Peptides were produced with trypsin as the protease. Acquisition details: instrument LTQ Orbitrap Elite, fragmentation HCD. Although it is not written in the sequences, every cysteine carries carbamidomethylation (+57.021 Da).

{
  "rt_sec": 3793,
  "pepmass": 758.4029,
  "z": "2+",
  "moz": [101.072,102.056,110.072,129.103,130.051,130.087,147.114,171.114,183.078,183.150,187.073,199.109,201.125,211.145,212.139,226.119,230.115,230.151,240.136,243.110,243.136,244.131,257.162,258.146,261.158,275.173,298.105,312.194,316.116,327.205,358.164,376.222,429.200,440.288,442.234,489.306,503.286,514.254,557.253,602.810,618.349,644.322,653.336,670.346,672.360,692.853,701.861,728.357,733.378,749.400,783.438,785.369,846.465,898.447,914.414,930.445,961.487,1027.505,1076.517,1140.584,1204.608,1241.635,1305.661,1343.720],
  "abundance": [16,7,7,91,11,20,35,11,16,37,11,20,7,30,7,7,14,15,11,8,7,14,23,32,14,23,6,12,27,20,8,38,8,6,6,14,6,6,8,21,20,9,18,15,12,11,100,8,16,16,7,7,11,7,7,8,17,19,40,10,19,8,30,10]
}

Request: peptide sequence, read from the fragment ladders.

The uncharged mass of the precursor at m/z 758.4029 (2+) is 1514.791 Da.

y series | from C-terminus | start H2O + H+ (19.018):
y1 147.114: +128.096 = K
y2 275.173: +128.059 = Q
y3 376.222: +101.049 = T
y4 489.306: +113.084 = L/I
y5 618.349: +129.043 = E
y6 733.378: +115.029 = D
y7 846.465: +113.087 = L/I
y8 961.487: +115.022 = D
y9 1076.517: +115.030 = D
y10 1204.608: +128.091 = K
y11 1305.661: +101.053 = T
Remaining mass between the last y ion and MH+: 210.14 = possibly L/I + P

b ladder, starting at 1.007 for a proton, read from the N-terminus:
b2 211.145: +210.138 = possibly L/I + P
b3 312.194: +101.049 = T
b4 440.288: +128.094 = K
b6 670.346: +230.058 = possibly D + D
b(n) 1027.505: +357.159 = a gap (residues unknown)
b(n) 1140.584: +113.079 = L/I
b(n) 1241.635: +101.051 = T
From the last b ion to the whole peptide (MH+, less water): 256.15 = possibly K + Q

These steps get as far as [210.138 Da]TKDDLDELTQK, leaving the gaps open. Leu and Ile weigh the same, so both are written L.

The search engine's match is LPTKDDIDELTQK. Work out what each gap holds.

210.138: LP, 210.137 by calculation
Calculated mass 1514.783 Da; observed 1514.791 Da.

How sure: high
Annotation: 701.861 = y12++ | 129.103 = y1-H2O | 1076.517 = y9 | 376.222 = y3 | 183.150 = a2 | 147.114 = y1 | 258.146 = y2-NH3 | 1305.661 = y11 | 211.145 = b2 | 257.162 = y2-H2O | 275.173 = y2 | 602.810 = y10++ | 199.109 = int PT | 130.087 = y1-NH3 | 327.205 = int PTK | 618.349 = y5 | 1204.608 = y10 | 1027.505 = b9 | 653.336 = y11++ | 961.487 = y8 | 733.378 = y6 | 749.400 = prec-H2O++ | 101.072 = Imm-Q | 230.151 = int TK | 670.346 = b6 | 244.131 = int KD | 230.115 = int TQ | 489.306 = y4 | 312.194 = b3 | 846.465 = y7 | 171.114 = int PT-CO | 692.853 = y12-H2O++ | 1140.584 = b10 | 1241.635 = b11 | 358.164 = int IDE | 212.139 = int TK-H2O | 243.136 = int EL | 102.056 = Imm-E | 442.234 = int PTKD | 514.254 = b9++ | 440.288 = b4